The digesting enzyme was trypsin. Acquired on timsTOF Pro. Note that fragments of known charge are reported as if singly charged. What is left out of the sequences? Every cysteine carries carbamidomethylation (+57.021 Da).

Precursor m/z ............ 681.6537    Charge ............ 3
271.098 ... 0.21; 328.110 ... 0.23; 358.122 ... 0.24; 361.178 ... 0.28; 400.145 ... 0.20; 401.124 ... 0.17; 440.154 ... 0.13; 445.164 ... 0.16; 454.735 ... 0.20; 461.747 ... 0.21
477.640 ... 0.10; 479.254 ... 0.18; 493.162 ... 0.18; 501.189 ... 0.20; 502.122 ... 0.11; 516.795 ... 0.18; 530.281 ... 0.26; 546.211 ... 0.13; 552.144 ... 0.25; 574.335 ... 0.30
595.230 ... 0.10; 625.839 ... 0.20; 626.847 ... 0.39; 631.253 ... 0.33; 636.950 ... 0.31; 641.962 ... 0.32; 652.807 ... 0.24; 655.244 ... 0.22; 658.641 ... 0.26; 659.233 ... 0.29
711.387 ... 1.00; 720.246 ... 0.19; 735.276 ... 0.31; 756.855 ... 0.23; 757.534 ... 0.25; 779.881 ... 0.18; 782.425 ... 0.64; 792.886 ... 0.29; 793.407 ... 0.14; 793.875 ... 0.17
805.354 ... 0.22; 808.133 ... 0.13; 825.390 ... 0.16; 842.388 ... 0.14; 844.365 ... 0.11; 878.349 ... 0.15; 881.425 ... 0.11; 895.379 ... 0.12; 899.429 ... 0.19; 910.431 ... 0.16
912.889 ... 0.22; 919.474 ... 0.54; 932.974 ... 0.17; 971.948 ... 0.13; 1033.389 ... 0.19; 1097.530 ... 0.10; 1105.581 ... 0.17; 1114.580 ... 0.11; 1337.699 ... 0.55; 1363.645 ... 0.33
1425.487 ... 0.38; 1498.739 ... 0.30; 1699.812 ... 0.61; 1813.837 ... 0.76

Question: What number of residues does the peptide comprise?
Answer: The peptide is 19 residues long.

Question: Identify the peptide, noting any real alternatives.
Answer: TQDNSCSFALHAHGAAVTR 99%

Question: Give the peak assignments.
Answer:
| m/z | ion |
|---|---|
| 328.110 | b3-NH3 |
| 445.164 | int QDNS |
| 516.795 | y10(2+) |
| 546.211 | b5 |
| 574.335 | y6 |
| 625.839 | y12(2+) |
| 711.387 | y7 |
| 782.425 | y8 |
| 792.886 | y15(2+) |
| 919.474 | y9 |
| 1337.699 | y13 |
| 1813.837 | y17 |